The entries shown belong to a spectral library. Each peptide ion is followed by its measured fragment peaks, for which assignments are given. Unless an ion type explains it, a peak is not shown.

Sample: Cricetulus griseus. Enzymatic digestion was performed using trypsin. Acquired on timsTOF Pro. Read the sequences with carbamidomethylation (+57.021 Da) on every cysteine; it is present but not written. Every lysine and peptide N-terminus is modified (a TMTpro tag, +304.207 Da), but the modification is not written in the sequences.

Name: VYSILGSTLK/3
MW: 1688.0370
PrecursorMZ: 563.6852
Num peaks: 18
136.076 42 imm(Y)
305.216 8 tag ion
376.286 10 a1
404.283 33 b1
451.319 42 y1
539.345 3 a2
567.344 35 b2
626.379 15 a3
636.365 43 b3-H2O
654.375 100 b3
665.449 11 y3
739.464 21 a4
749.451 16 b4-H2O
752.482 6 y4
767.459 44 b4
791.495 3 y5-H2O
809.502 16 y5
922.586 2 y6
Match probability: 99%

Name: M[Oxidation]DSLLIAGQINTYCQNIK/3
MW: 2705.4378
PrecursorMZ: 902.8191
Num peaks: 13
136.076 71 imm(Y)
451.318 59 y1
564.414 27 y2
636.292 21 b3-H2O
654.305 16 b3
678.450 37 y3
767.389 61 b4
789.480 14 y4-NH3
806.499 24 y4
880.478 100 b5
966.534 27 y5
993.566 75 b6
1230.638 14 y7
Match probability: 99%

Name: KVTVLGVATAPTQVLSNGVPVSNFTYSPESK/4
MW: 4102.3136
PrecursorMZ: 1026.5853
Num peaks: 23
341.216 7 QVL internal
653.440 11 b7^2
730.480 7 b9-H2O^2
764.448 30 y4
765.996 22 b10-H2O^2
851.470 31 y5
987.614 5 b14^2
1014.540 6 y6
1036.713 6 b4
1149.782 13 b5
1206.796 12 b6
1376.677 4 y9
1376.907 18 b8
1477.970 30 b9
1531.972 12 b10-NH3
1549.000 100 b10
1642.831 4 y12-NH3
1659.854 53 y12
1875.151 27 b13
1974.220 69 b14
2087.318 18 b15
2328.342 18 b18-NH3
2444.477 21 b19
Match probability: 99%

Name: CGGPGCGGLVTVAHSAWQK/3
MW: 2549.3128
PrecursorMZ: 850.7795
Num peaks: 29
110.072 24 imm(H)
159.092 9 imm(W)
451.317 7 y1
465.243 4 b1
522.273 3 b2
579.285 8 b3
579.375 9 y2
733.357 7 b5
765.455 17 y3
836.494 15 y4
893.404 10 b6
923.526 19 y5
950.413 3 b7
1007.433 24 b8
1043.548 3 y18^2
1060.582 21 y6
1092.523 4 a9
1120.519 18 b9
1131.627 12 y7
1219.588 9 b10
1320.624 10 b11
1331.730 4 y9
1401.691 4 b12-H2O
1490.735 4 b13
1686.842 4 a15
1696.806 4 b15-H2O
1714.834 13 b15
1767.857 7 b16-H2O
2550.316 100 precursor
Match probability: 99%

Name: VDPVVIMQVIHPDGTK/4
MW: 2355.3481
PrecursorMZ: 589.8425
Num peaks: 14
104.053 19 imm(M)
110.073 61 imm(H)
305.215 8 tag ion
373.188 6 IMQ internal
404.282 18 b1
519.309 100 b2
552.363 5 y2
609.388 9 y3
616.362 37 b3
687.435 18 a4
715.429 42 b4
724.416 10 y4
814.496 15 b5
821.468 41 y5
Match probability: 99%